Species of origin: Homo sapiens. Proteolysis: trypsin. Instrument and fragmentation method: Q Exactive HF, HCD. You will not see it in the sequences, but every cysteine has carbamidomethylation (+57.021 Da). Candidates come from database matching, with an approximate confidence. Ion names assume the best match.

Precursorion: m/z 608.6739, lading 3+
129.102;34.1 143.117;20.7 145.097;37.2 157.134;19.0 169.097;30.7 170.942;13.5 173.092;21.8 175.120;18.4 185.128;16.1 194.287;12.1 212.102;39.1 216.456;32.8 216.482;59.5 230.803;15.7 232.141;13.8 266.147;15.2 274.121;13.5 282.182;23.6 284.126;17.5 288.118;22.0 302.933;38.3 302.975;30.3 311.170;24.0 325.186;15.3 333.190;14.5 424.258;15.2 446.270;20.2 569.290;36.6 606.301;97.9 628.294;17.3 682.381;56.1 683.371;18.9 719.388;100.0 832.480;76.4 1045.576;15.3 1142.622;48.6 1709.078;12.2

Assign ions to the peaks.
  145.097 a2
  157.134 int. AI-28
  169.097 int. PA
  173.092 b2
  175.120 y1
  185.128 int. AI
  212.102 int. PN
  274.121 int. IC
  282.182 int. PAI
  284.126 int. ADP
  288.118 b3
  311.170 int. PNV
  325.186 int. LPN
  333.190 y3
  424.258 int. LPNV
  446.270 y4
  569.290 b6
  606.301 y5
  682.381 b7
  719.388 y6
  832.480 y7
  1045.576 y9
  1142.622 y10

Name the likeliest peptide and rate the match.
  TADPAILPNVLICLASR: 99%

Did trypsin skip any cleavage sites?
No.

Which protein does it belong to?
Schlafen family member 11 (SLFN11, Q7Z7L1), residues 872 to 888.